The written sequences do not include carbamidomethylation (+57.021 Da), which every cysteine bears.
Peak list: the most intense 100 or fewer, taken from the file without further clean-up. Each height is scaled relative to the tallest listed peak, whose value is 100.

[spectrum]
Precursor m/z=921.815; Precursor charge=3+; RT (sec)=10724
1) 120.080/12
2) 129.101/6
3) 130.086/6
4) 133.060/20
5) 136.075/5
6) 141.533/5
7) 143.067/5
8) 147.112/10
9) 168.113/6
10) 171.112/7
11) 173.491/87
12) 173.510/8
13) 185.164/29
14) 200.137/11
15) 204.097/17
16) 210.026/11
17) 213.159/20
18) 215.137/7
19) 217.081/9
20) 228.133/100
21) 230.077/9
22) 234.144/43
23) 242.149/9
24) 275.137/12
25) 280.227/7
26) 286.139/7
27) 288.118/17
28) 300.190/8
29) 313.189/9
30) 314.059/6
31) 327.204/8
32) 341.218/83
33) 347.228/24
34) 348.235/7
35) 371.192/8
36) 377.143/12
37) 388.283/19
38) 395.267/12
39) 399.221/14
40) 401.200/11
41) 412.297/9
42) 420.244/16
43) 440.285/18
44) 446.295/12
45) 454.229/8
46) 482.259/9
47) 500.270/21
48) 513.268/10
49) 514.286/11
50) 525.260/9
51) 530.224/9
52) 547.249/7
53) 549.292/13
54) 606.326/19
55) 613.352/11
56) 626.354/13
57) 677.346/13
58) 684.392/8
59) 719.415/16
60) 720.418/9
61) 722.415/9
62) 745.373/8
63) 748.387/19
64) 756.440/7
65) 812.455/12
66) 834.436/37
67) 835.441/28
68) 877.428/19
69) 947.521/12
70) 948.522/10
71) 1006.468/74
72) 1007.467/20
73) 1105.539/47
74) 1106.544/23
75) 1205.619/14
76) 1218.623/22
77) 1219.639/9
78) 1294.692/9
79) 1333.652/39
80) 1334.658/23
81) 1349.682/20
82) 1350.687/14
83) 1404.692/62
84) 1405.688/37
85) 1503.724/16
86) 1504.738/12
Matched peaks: 120.080 [immonium F]; 129.101 [y1-18]; 130.086 [y1-17]; 147.112 [y1]; 185.164 [a2]; 213.159 [b2]; 215.137 [y4-17^2]; 234.144 [y2]; 242.149 [int AGI]; 286.139 [int DLG]; 288.118 [int SEA]; 300.190 [b3]; 313.189 [int IAAG]; 327.204 [int AIAA]; 347.228 [y3]; 348.235 [y3 M+1]; 377.143 [int FND]; 401.200 [int SEAI]; 446.295 [y4]; 482.259 [b5-18]; 500.270 [b5]; 606.326 [y5]; 613.352 [b6]; 684.392 [b7]; 719.415 [y6]; 720.418 [y6 M+1]; 812.455 [b9]; 834.436 [y7]; 835.441 [y7 M+1]; 947.521 [y8]; 948.522 [y8 M+1]; 1205.619 [y11]; 1349.682 [y13]; 1350.687 [y13 M+1]
Ranking:
1) LVSEAIAAGIFNDLGSGSNIDLCVISK [very high, 99%]
Modified residues: only the fixed ones; Formula: C120H199N31O41S; Monoisotopic mass: 2762.4160 Da; Matched intensity: 32%; Cleavages seen: 16 of 26; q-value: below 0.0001; Protein match: Proteasome subunit beta type-7 (Psmb7, P70195); Residues: 197-223; Order taken from the database: L1-V2, E4-A5, A8-G9, I10-L14, G15-S16, G17-N19

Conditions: The biological material was derived from Mus musculus. Protease: trypsin. Peptides were fragmented with HCD and the spectra were recorded on Orbitrap Fusion Lumos.